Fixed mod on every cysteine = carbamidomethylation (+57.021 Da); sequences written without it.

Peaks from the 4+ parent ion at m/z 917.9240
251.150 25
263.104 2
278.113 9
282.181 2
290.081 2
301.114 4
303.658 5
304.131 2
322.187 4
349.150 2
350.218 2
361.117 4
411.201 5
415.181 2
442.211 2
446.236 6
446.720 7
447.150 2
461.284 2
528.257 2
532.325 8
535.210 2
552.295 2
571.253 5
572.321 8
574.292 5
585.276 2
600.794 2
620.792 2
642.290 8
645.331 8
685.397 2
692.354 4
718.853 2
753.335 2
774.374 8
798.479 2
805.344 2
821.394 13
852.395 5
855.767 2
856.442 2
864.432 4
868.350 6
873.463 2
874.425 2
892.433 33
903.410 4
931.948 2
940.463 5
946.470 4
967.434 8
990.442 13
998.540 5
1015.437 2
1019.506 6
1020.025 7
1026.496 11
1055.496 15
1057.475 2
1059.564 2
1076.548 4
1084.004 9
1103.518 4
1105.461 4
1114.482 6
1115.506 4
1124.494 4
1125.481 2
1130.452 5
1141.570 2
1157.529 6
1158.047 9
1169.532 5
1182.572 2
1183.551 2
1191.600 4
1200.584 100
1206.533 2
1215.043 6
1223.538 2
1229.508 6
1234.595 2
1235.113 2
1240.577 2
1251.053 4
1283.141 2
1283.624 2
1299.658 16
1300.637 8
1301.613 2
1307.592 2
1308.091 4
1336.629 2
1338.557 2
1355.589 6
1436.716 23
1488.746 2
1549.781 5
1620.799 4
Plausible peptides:
1) LHPLACEAYNADFDGDQMAIHVPLSEEAQAEAR, probability 99%
Mods: only the fixed ones
Monoisotopic mass: 3667.6671 Da
Error: -0.1 ppm
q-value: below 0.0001
Measured neutral mass: 3667.667 Da
Marked peaks: {"446.236": "y4", "574.292": "y5", "645.331": "y6", "774.374": "y7", "903.410": "y8", "990.442": "y9", "1103.518": "y10", "1200.584": "y11", "600.794": "y11^2", "1299.658": "y12", "1436.716": "y13", "718.853": "y13^2", "1549.781": "y14", "940.463": "y17^2", "1026.496": "y19^2", "1084.004": "y20^2", "1157.529": "y21^2", "1215.043": "y22^2", "1307.592": "y24^2", "251.150": "b2", "461.284": "b4", "532.325": "b5", "692.354": "b6", "821.394": "b7", "411.201": "b7^2", "892.433": "b8", "446.720": "b8^2", "1055.496": "b9", "528.257": "b9^2", "1169.532": "b10", "585.276": "b10^2", "1240.577": "b11", "620.792": "b11^2", "1355.589": "b12", "1182.572": "y11-H2O", "1183.551": "y11-NH3", "931.948": "y17-NH3^2", "1206.533": "y22-NH3^2", "874.425": "b8-H2O", "1223.538": "b11-NH3", "1338.557": "b12-NH3", "864.432": "a8", "263.104": "internal DF", "278.113": "internal YN", "282.181": "internal PLA", "290.081": "internal CE", "301.114": "internal NAD", "322.187": "internal AIH", "349.150": "internal AYN", "350.218": "internal IHV", "361.117": "internal ACE", "442.211": "internal PLAC", "571.253": "internal PLACE", "642.290": "internal PLACEA", "1308.091": "y24^2+i"}

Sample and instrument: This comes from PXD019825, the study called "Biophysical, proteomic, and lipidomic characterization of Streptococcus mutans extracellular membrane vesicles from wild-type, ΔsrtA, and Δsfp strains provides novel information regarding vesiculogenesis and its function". The sample was sourced from Streptococcus mutans serotype C. The sample: material: cytoplasmic membrane; medium: Terleckyj defined medium; genotype: wild type. The peptides result from digestion with trypsin. Data were collected on Q Exactive HF.